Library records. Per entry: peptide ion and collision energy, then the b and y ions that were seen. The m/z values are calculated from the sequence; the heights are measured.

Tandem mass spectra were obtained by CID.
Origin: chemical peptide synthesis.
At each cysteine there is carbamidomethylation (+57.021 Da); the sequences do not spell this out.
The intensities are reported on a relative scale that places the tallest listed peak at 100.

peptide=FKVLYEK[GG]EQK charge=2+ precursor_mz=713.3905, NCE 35
275.171 6 = y2
276.171 34 = b2
375.239 34 = b3
404.214 6 = y3
469.733 2 = y6++
488.323 32 = b4
576.308 4 = b8++
640.338 32 = b9++
646.352 36 = y4
651.386 27 = b5
775.394 51 = y5
780.429 21 = b6
938.458 96 = y6
1022.567 15 = b7
1051.542 97 = y7
1150.610 100 = y8
1151.609 58 = b8
1278.705 2 = y9
1279.668 18 = b9

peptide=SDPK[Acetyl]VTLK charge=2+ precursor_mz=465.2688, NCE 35
203.066 6 = b2
361.245 2 = y3
364.239 100 = y6++
421.753 1 = y7++
569.293 1 = b5
727.471 21 = y6

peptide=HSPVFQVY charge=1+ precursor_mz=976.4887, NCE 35
409.208 2 = y3
421.219 8 = b4
556.277 4 = y4
568.288 11 = b5
696.346 31 = b6
752.398 89 = y6
795.415 100 = b7
839.430 17 = y7

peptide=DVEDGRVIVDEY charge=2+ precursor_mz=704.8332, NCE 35
215.103 2 = b2
311.124 5 = y2
344.145 10 = b3
426.151 27 = y3
442.727 2 = b8++
447.240 1 = y7++
459.172 4 = b4
475.751 2 = y8++
492.261 6 = b9++
516.194 2 = b5
525.219 28 = y4
533.264 1 = y9++
549.775 6 = b10++
597.786 12 = y10++
614.296 73 = b11++
638.303 11 = y5
647.320 7 = y11++
672.295 14 = b6
737.372 5 = y6
771.363 10 = b7
884.447 70 = b8
950.494 6 = y8
983.516 100 = b9
1065.521 7 = y9
1098.543 21 = b10
1194.564 5 = y10
1227.585 12 = b11

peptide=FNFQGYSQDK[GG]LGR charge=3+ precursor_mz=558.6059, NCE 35
175.119 1 = y1
232.140 6 = y2
262.119 16 = b2
294.185 3 = y4++
345.224 10 = y3
351.698 3 = y5++
409.187 6 = b3
415.728 2 = y6++
459.244 17 = y7++
537.246 6 = b4
540.775 12 = y8++
569.286 14 = y9++
587.362 6 = y4
633.315 9 = y10++
665.297 10 = b10++
702.389 8 = y5
706.849 100 = y11++
721.839 1 = b11++
757.330 2 = b6
763.871 9 = y12++
830.448 2 = y6
917.480 3 = y7
1137.565 2 = y9

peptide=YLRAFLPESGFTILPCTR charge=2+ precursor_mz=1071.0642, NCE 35
433.256 16 = b3
436.197 4 = y3
504.293 8 = b4
533.250 43 = y4
539.290 2 = b9++
641.335 2 = b11++
646.334 22 = y5
651.361 14 = b5
748.401 12 = b13++
759.418 10 = y6
764.445 33 = b6
860.466 12 = y7
861.498 14 = b7
932.991 4 = y16++
933.485 33 = b16++
984.008 2 = b17++
990.541 82 = b8
1007.534 14 = y8
1064.556 10 = y9
1077.573 2 = b9
1134.594 12 = b10
1151.588 69 = y10
1280.630 4 = y11
1281.663 14 = b11
1377.683 100 = y12
1382.710 6 = b12
1490.767 14 = y13
1495.794 14 = b13
1608.878 31 = b14
1637.836 8 = y14
1708.873 12 = y15

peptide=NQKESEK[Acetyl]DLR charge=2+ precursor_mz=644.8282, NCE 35
243.109 14 = b2
288.203 97 = y2
371.204 5 = b3
403.230 7 = y3
500.246 23 = b4
501.230 5 = b8++
523.777 44 = y8++
557.772 2 = b9++
573.336 21 = y4
587.278 16 = b5
702.378 10 = y5
716.321 13 = b6
789.410 63 = y6
886.427 5 = b7
918.453 91 = y7
1001.453 100 = b8
1046.548 49 = y8
1114.537 6 = b9

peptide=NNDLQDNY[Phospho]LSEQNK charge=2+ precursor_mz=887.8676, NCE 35
261.156 4 = y2
344.120 25 = b3
389.214 8 = y3
457.204 19 = b4
481.205 1 = y7++
518.257 18 = y4
538.226 3 = y8++
585.263 17 = b5
595.740 3 = y9++
605.289 81 = y5
659.769 11 = y10++
700.290 23 = b6
716.311 18 = y11++
718.373 57 = y6
773.825 10 = y12++
814.333 19 = b7
830.846 19 = y13++
961.403 20 = y7
1057.362 19 = b8
1075.446 45 = y8
1170.446 22 = b9
1190.473 100 = y9
1257.478 7 = b10
1318.531 24 = y10
1386.521 15 = b11
1431.615 21 = y11
1514.579 7 = b12
1546.642 12 = y12
1628.622 4 = b13

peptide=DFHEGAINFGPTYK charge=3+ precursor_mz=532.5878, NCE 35
254.642 4 = y4++
263.103 1 = b2
283.153 2 = y5++
310.176 3 = y2
329.135 4 = b6++
356.687 19 = y6++
385.677 28 = b7++
400.162 2 = b3
411.224 3 = y3
413.708 45 = y7++
442.698 46 = b8++
470.250 17 = y8++
508.277 51 = y4
516.233 77 = b9++
544.743 9 = b10++
565.298 100 = y5
586.226 1 = b5
643.794 2 = b12++
657.263 40 = b6
667.330 2 = y12++
712.366 63 = y6
725.325 4 = b13++
770.347 47 = b7
826.409 36 = y7
884.390 21 = b8

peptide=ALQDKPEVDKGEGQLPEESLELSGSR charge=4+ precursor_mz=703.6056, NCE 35
262.151 3 = y2
319.172 34 = y3
381.211 1 = y7++
406.204 38 = y4
424.727 7 = y8++
428.214 1 = b4
441.240 1 = b8++
489.249 1 = y9++
519.289 34 = y5
536.946 2 = b15+++
556.309 2 = b5
562.801 2 = b10++
569.297 2 = b16+++
602.296 24 = y11++
612.311 6 = b17+++
648.331 52 = y6
655.833 16 = b12++
658.838 1 = y12++
684.344 13 = b13++
722.030 5 = b20+++
722.868 3 = y13++
748.373 20 = b14++
761.415 7 = y7
765.045 94 = b21+++
802.739 73 = b22+++
804.915 99 = b15++
831.750 100 = b23+++
833.745 3 = y23+++
848.447 6 = y8
850.757 5 = b24+++
876.431 2 = y24+++
879.768 8 = b25+++
881.473 5 = b8
917.963 14 = b17++
977.490 3 = y9
982.484 19 = b18++
996.500 1 = b9
1026.000 24 = b19++
1082.542 14 = b20++
1147.063 37 = b21++
1203.585 3 = y11

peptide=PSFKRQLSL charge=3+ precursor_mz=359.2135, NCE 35
132.102 16 = y1
185.092 5 = b2
219.134 10 = y2
308.692 1 = y5++
332.218 4 = y3
372.711 4 = b6++
429.253 17 = b7++
446.274 29 = y7++
472.769 100 = b8++
489.790 99 = y8++
616.378 2 = y5

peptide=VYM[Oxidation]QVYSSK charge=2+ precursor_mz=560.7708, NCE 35
234.145 5 = y2
263.139 18 = b2
321.177 31 = y3
410.174 11 = b3
429.705 38 = y7++
484.240 45 = y4
511.237 65 = y8++
538.233 9 = b4
583.309 16 = y5
637.301 20 = b5
711.367 47 = y6
800.365 20 = b6
858.403 100 = y7
887.397 4 = b7
974.429 2 = b8
1021.466 8 = y8